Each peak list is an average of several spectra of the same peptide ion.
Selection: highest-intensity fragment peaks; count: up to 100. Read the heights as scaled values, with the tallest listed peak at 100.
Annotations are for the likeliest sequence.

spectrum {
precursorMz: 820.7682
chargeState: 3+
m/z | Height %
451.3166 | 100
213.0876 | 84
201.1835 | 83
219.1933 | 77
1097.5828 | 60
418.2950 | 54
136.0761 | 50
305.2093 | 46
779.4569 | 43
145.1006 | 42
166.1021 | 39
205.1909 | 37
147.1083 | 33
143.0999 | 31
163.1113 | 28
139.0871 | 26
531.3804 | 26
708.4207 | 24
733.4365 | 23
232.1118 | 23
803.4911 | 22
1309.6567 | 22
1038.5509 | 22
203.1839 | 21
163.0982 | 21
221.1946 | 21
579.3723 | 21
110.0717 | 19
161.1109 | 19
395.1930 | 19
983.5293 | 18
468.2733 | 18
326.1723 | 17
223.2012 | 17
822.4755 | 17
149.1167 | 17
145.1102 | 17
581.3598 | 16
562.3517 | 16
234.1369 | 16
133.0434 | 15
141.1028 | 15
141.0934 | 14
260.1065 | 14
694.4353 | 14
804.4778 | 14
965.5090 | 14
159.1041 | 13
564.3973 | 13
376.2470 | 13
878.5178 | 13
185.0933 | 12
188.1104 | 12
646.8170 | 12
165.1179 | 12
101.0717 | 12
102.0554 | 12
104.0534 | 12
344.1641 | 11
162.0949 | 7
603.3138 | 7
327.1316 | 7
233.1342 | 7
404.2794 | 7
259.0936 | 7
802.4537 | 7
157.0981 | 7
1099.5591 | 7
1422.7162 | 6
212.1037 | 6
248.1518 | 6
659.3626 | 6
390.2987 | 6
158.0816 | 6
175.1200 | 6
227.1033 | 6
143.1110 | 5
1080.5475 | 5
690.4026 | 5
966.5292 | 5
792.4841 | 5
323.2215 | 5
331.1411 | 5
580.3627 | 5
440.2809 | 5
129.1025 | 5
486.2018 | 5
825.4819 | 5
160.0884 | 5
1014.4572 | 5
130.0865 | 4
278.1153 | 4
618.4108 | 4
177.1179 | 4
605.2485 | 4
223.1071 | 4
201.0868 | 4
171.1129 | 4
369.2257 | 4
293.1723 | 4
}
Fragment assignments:
101.0717	immonium Q
102.0554	immonium E
133.0434	immonium C(cam)
136.0761	immonium Y
305.2093	tag ion
326.1723	int PDI
327.1316	int NPD
331.1411	int C(cam)VA
390.2987	a1
418.2950	b1
451.3166	y1
486.2018	int PDIC(cam)
531.3804	b2
562.3517	y2-NH3
579.3723	y2
618.4108	b3
690.4026	y3-H2O
708.4207	y3
733.4365	b4
779.4569	y4
802.4537	b5-H2O
878.5178	y5
965.5090	b6-H2O
983.5293	b6
1038.5509	y6
1080.5475	b7-NH3
1097.5828	b7
1309.6567	b9
1422.7162	b10
Assignment: (itraq8)-ILSDSYNPDIC(cam)VAEQK(itraq8) - 99%
Theoretical neutral mass: 2459.2827 Da | Intensity explained: 37% | Bond coverage: 13 of 15 | Organism: Escherichia coli

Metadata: The sample was prepared from Escherichia coli. Fragmentation method: HCD.